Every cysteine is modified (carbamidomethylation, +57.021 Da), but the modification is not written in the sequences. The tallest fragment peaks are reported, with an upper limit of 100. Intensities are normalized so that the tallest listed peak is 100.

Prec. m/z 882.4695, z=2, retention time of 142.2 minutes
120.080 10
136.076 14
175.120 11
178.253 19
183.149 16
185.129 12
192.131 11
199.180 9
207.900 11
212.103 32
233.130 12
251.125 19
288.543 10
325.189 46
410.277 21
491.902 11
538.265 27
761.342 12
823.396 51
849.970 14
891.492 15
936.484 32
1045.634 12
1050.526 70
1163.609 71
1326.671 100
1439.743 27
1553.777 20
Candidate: LPNIYLNIGLDYAER
Match probability: 0.99
Calculated monoisotopic mass: 1762.9254 Da
Error: -0.5 ppm
Source protein: Mitochondrial prohibitin complex protein 1 (phb-1, Q9BKU4)
Protein's organism: Caenorhabditis elegans
Explained peaks:
m/z 136.076: imm(Y)
m/z 175.120: y1
m/z 183.149: a2
m/z 212.103: int(PN)
m/z 325.189: b3
m/z 538.265: y4
m/z 823.396: y7
m/z 936.484: y8
m/z 1050.526: y9
m/z 1163.609: y10
m/z 1326.671: y11
m/z 1439.743: y12

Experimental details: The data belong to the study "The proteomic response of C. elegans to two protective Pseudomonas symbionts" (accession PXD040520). organism=Caenorhabditis elegans. Recorded for this sample: material: whole body; genotype: wild type; treatment: Escherichia coli OP50 (control); time: 12 h post L4 (young adult); medium: peptone-free medium plates. Proteolytic enzyme: trypsin. Peptides were fragmented with HCD and the spectra were recorded on Orbitrap Fusion Lumos.